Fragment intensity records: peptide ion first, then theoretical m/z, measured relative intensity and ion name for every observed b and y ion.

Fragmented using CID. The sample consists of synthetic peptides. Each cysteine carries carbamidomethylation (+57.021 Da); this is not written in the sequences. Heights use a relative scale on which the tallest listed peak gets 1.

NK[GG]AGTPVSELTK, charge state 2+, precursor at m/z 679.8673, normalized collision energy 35
248.160   0.03 "y2"
338.697   0.02 "y6++"
342.177   0.01 "b6++"
357.188   0.46 "b2"
361.245   0.04 "y3"
428.225   0.34 "b3"
435.227   0.04 "b8++"
485.247   0.06 "b4"
490.287   0.03 "y4"
499.749   0.01 "b9++"
556.291   0.02 "b10++"
577.319   0.11 "y5"
586.294   0.23 "b5"
606.815   0.02 "b11++"
622.846   0.59 "y11++"
773.440   0.54 "y7"
782.416   0.06 "b7"
874.488   0.11 "y8"
931.509   0.79 "y9"
998.490   0.04 "b9"
1002.547   1.00 "y10"
1111.574   0.04 "b10"
1212.622   0.05 "b11"

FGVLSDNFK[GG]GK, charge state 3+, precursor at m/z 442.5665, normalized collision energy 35
147.113   0.05 "y1"
204.134   0.63 "y2"
205.097   0.52 "b2"
223.640   0.03 "y3++"
297.174   0.18 "y4++"
304.166   0.52 "b3"
354.195   0.36 "y5++"
411.709   0.25 "y6++"
417.250   0.47 "b4"
446.272   0.26 "y3"
455.225   0.41 "y7++"
504.282   0.19 "b5"
511.767   1.00 "y8++"
561.783   0.70 "b9++"
589.812   0.58 "y10++"
590.293   0.53 "b10++"
593.341   0.39 "y4"
619.309   0.20 "b6"
707.383   0.13 "y5"
733.352   0.38 "b7"
822.410   0.05 "y6"
880.420   0.03 "b8"
909.442   0.09 "y7"

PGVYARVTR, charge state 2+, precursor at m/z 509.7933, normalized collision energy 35
155.081   0.38 "b2"
175.119   0.45 "y1"
254.150   0.48 "b3"
276.167   0.15 "y2"
301.690   0.03 "y5++"
372.214   0.07 "b7++"
375.235   0.35 "y3"
383.222   0.22 "y6++"
417.213   0.17 "b4"
422.737   0.03 "b8++"
432.756   0.08 "y7++"
461.267   0.20 "y8++"
488.250   1.00 "b5"
531.336   0.80 "y4"
602.373   0.17 "y5"
644.352   0.18 "b6"
743.420   0.13 "b7"
765.437   0.20 "y6"
844.468   0.63 "b8"
864.505   0.02 "y7"
921.526   0.07 "y8"

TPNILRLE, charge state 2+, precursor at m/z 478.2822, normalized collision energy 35
148.060   0.05 "y1"
199.108   0.14 "b2"
261.145   0.11 "y2"
313.151   0.07 "b3"
322.211   0.02 "y5++"
348.214   0.10 "b6++"
379.232   0.12 "y6++"
404.756   0.15 "b7++"
417.246   0.20 "y3"
426.235   0.32 "b4"
427.758   0.88 "y7++"
530.330   1.00 "y4"
539.319   0.05 "b5"
643.414   0.26 "y5"
695.420   0.10 "b6"
757.457   0.37 "y6"
808.504   0.09 "b7"
854.509   0.03 "y7"

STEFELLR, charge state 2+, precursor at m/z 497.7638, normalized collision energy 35
175.119   0.11 "y1"
189.087   0.22 "b2"
288.203   0.24 "y2"
318.130   0.12 "b3"
401.287   0.24 "y3"
403.724   0.14 "y6++"
454.248   0.15 "y7++"
465.198   0.12 "b4"
530.330   0.32 "y4"
594.241   0.14 "b5"
677.398   0.74 "y5"
707.325   0.14 "b6"
806.441   1.00 "y6"
820.409   0.12 "b7"